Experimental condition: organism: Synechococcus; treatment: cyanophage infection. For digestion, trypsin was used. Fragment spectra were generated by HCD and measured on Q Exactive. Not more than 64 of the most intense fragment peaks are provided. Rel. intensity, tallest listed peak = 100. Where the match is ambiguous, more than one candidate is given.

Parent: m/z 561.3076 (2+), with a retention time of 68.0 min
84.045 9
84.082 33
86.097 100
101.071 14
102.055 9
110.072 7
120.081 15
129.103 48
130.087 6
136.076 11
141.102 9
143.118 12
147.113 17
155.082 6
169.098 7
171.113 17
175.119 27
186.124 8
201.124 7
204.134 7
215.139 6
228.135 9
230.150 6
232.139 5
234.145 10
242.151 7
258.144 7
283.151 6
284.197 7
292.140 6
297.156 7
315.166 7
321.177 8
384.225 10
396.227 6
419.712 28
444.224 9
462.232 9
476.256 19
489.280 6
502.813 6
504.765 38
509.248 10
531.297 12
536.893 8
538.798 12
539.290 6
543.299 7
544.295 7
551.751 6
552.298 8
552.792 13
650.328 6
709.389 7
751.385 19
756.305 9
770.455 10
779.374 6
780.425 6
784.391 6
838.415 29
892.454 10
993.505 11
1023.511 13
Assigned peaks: 175.119 y1+ +R, 650.328 y6+, 779.374 y7+ +E, 892.454 y8+ +L, 993.505 y9+ +T, 230.150 b2+ +KT, 552.298 precursor-H2O++, 552.792 precursor-NH3++, 258.144 internal-ASV, 84.045 E-H2O immonium, 84.082 K-NH3 immonium, 86.097 L/I immonium, 102.055 E immonium
Likeliest peptide: KTLEMASVSR
Match confidence: highly likely, 90%
Modified residues: none | Formula: C46H84N14O16S | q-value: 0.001 | Order not shown by the fragments: M5-S9